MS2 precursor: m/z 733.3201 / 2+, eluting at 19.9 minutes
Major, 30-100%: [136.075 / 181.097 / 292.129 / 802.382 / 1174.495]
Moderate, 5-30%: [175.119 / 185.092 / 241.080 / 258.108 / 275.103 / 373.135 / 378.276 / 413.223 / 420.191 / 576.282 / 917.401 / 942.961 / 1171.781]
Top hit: YQQEDPEYTHR
ID confidence: 99%
Modified residues: none | Monoisotopic mass: 1464.6270 Da | Error: -0.9 ppm | Share of listed intensity explained: 82% | Bonds covered: 7 of 10 | Source protein: Hsp70-Hsp90 organising protein (TGGT1_252220, S7VVZ4) | Position in protein: 147-157 | Species: Toxoplasma gondii
Annotation: 136.075 [imm Y], 175.119 [y1], 258.108 [int. QE], 275.103 [b2-NH3], 292.129 [b2], 373.135 [int. QED], 413.223 [y3], 420.191 [b3], 576.282 [y4], 802.382 [y6], 917.401 [y7], 1174.495 [y9]

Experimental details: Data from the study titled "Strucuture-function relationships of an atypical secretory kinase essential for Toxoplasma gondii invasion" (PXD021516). The sample under study is from Toxoplasma gondii GT1. Toxoplasma gondii tachyzoites with the rhoptry kinase RON13 knocked down were compared with parental parasites. RON4 was immunoprecipitated and analysed by mass spectrometry to study the RON complex. The study aims to show how RON13 affects phosphorylation and invasion. Protease: trypsin. The spectra were recorded on Q Exactive Plus.